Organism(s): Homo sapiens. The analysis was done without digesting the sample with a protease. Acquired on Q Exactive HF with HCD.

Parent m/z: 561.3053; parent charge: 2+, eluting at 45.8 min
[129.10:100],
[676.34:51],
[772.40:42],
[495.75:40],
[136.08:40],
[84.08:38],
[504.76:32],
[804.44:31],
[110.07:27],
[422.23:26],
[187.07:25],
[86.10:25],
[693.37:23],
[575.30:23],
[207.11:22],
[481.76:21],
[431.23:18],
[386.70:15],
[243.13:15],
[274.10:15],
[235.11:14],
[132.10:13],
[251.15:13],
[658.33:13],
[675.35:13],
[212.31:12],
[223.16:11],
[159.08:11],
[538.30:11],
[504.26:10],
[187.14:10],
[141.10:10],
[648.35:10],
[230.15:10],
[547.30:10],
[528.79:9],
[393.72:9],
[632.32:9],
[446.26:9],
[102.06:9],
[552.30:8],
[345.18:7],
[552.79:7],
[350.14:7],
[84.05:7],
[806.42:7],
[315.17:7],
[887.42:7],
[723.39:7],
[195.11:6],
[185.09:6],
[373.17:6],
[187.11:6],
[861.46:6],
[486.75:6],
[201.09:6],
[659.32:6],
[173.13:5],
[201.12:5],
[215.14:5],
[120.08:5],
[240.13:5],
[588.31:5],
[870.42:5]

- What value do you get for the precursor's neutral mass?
  1120.596 Da; that is (m/z − 1.00728) times 2.

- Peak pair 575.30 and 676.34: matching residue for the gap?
  A gap of 101.04 fits threonine (T), residue mass 101.05.

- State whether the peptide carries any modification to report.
  The answer is no.

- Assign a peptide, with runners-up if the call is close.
  REAFATKGEL
Conf.: 90%
Also possible: -

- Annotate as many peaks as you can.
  [(84.05, "immonium E-H2O"), (84.08, "immonium K-NH3"), (86.10, "immonium L/I"), (102.06, "immonium E"), (120.08, "immonium F"), (132.10, "y1"), (243.13, "y2-H2O"), (315.17, "int. KGE"), (393.72, "b7-H2O 2+"), (422.23, "b8-H2O 2+"), (431.23, "b8 2+"), (446.26, "y4"), (486.75, "b9-H2O 2+"), (495.75, "b9 2+"), (504.26, "b4"), (547.30, "y5"), (552.30, "precursor-H2O 2+"), (552.79, "precursor-NH3 2+"), (575.30, "b5"), (648.35, "a6"), (658.33, "b6-H2O"), (659.32, "b6-NH3"), (676.34, "b6"), (804.44, "b7"), (861.46, "b8")]

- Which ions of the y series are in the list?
  y1, y4 and y5.